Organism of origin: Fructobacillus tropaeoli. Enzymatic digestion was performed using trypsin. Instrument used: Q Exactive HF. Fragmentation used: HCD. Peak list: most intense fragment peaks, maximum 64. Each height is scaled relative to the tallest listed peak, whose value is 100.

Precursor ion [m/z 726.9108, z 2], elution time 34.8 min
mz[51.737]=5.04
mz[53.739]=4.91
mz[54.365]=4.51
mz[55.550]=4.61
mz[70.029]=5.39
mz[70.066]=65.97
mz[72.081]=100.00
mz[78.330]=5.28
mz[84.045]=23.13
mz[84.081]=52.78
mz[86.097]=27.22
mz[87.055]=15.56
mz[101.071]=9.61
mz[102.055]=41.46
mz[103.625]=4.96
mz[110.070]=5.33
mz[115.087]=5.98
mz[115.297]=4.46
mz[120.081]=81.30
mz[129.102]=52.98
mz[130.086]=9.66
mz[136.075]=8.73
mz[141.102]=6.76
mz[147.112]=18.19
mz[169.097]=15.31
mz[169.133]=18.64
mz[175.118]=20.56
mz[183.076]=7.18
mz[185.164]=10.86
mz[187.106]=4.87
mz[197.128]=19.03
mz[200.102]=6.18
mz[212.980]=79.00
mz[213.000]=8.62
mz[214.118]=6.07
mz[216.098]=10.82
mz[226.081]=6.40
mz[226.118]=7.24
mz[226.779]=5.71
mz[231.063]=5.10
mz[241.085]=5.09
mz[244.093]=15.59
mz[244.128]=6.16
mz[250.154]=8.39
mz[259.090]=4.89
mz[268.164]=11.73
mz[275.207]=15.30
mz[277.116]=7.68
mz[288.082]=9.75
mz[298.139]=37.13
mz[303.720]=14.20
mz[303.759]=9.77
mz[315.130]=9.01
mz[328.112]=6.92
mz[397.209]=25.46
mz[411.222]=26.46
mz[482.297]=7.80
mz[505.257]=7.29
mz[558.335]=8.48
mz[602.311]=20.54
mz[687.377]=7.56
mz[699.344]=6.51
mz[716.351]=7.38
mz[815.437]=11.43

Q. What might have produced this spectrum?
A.
1) VPAELKQEANVVR 99%

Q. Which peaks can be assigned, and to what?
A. 175.118 y1, 558.335 y5, 687.377 y6, 815.437 y7, 197.128 b2, 268.164 b3, 397.209 b4, 250.154 b3-H2O, 169.133 a2, 298.139 int. PAE, 315.130 int. EAN, 411.222 int. PAEL, 70.066 immonium P, 72.081 immonium V, 84.045 immonium E-H2O, 84.081 immonium K-NH3, 86.097 immonium L/I, 87.055 immonium N, 101.071 immonium Q, 102.055 immonium E

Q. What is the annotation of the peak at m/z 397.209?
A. The peak at m/z 397.209 is the ion b4, which here means the first 4 residues (VPAE), charge 1+.

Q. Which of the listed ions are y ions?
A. y1, y5, y6 and y7.

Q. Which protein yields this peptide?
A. Hydrolase, HAD superfamily, Cof subfamily (FTRO_0080310, A0A3F3HCQ7), residues 171 to 183.